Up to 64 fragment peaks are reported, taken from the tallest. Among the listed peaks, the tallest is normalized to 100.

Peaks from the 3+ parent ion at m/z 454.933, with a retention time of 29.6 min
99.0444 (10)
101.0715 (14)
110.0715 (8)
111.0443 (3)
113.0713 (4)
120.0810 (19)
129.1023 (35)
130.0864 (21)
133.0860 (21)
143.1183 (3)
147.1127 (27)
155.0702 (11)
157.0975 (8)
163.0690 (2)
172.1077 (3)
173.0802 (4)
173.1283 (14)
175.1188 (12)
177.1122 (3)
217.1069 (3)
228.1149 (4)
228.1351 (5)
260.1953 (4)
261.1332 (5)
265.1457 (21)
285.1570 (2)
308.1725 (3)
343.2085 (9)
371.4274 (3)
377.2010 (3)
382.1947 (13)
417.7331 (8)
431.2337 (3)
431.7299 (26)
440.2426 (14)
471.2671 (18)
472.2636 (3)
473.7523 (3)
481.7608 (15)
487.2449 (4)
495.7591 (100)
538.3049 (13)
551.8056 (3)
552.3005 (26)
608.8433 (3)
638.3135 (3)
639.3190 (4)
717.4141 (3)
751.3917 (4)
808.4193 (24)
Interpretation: RRTDSFVQILK
Certainty: confident, 99%
Elemental formula: C60H103N19O17
Share of listed intensity explained: 56%
Protein match: SapC surface layer protein (CCNA_00215, A0A0H3C4Q7)
Protein positions: 165-175
Neutral mass: 1361.777 Da
Residues whose order the peaks leave open: R1-D4, S5-F6
Fragment assignments:
* 147.1127 = y1 +K
* 260.1953 = y2 +L
* 265.1457 = b4++
* 382.1947 = b6++ +SF
* 431.7299 = b7++ +V
* 495.7591 = b8++ +Q
* 552.3005 = b9++ +I
* 608.8433 = b10++ +L
* 129.1023 = y1-H2O
* 130.0864 = y1-NH3
* 487.2449 = b8-NH3++
* 228.1351 = int(VQ)
* 101.0715 = imm Q
* 120.0810 = imm F

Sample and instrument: Sample from Caulobacter vibrioides. Formaldehyde-crosslinked cells grown in M2G with xylose were lysed (French press, Triton X-100), anti-FLAG magnetic bead pull-down, on-bead trypsin digestion, C18 cleanup, LC-MS/MS on Q Exactive Plus. Proteolysis: trypsin. Instrument and fragmentation method: Q Exactive Plus, HCD.